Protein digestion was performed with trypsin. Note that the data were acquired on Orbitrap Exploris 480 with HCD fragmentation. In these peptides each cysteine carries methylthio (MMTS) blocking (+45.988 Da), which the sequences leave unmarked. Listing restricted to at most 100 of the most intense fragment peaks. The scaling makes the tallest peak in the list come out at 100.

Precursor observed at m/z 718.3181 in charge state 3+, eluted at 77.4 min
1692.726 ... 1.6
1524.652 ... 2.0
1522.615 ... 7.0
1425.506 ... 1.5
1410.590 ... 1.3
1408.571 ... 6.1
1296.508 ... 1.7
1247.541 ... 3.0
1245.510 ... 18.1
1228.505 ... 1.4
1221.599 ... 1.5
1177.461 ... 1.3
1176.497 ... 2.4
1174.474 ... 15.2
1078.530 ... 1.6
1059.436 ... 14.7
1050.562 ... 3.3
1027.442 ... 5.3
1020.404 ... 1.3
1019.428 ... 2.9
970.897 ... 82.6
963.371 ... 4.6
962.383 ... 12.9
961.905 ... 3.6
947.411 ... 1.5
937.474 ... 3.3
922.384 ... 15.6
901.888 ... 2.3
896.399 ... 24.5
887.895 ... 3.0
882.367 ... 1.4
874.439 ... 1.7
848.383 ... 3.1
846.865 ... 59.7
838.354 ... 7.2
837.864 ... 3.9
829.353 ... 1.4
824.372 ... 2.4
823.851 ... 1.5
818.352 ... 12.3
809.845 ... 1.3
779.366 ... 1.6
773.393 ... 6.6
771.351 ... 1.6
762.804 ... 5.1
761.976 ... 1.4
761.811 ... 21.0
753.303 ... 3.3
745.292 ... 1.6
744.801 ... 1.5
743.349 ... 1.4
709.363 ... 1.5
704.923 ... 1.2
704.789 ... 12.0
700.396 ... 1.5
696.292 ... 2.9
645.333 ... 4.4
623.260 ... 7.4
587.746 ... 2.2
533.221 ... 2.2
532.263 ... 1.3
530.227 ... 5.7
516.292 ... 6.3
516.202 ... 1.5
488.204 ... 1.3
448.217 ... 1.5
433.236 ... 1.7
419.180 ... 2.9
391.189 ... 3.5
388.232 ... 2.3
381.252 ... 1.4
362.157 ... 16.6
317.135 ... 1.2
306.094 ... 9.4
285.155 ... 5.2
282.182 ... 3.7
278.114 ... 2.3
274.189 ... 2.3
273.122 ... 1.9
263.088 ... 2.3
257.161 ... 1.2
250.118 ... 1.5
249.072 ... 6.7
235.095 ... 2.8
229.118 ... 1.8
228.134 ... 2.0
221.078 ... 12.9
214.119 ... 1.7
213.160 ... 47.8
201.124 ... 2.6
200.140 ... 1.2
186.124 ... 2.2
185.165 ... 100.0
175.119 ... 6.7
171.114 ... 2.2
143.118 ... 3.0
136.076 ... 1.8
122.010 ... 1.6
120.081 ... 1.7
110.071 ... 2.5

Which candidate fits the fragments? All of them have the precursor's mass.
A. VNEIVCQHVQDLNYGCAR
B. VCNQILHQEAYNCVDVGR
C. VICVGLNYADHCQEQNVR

(C)
Totals of matched b and y ions: 3 for A, 3 for B and 25 for C.

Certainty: 99%
Annotated peaks: imm H at 110.07; imm Y at 136.08; int. GL-CO at 143.12; int. GL at 171.11; y1 at 175.12; a2 at 185.17; int. NV-CO at 186.12; int. LN-CO at 200.14; b2 at 213.16; int. NV at 214.12; int. CV-CO at 221.08; int. LN at 228.13; int. IC-CO at 235.10; int. CV at 249.07; int. NY-CO at 250.12; y2-NH3 at 257.16; int. IC at 263.09; y2 at 274.19; int. NY at 278.11; int. GLN at 285.16; int. CVG at 306.09; b3 at 362.16; y3 at 388.23; int. ICVG at 419.18; int. GLNY at 448.22; y4 at 516.29; y8 2+ at 530.23; y9 2+ at 587.75; y10 2+ at 623.26; y5 at 645.33; y11 2+ at 704.79; y12-NH3 2+ at 753.30; y12 2+ at 761.81; y6 at 773.39; y13-NH3 2+ at 809.85; y13 2+ at 818.35; y14-H2O 2+ at 837.86; y14-NH3 2+ at 838.35; y14 2+ at 846.87; y15-NH3 2+ at 887.90; y15 2+ at 896.40; y7 at 922.38; y16-NH3 2+ at 962.38; y16 2+ at 970.90; y17 2+ at 1027.44; y8 at 1059.44; y9 at 1174.47; y10 at 1245.51; y11 at 1408.57; y12 at 1522.62; y14 at 1692.73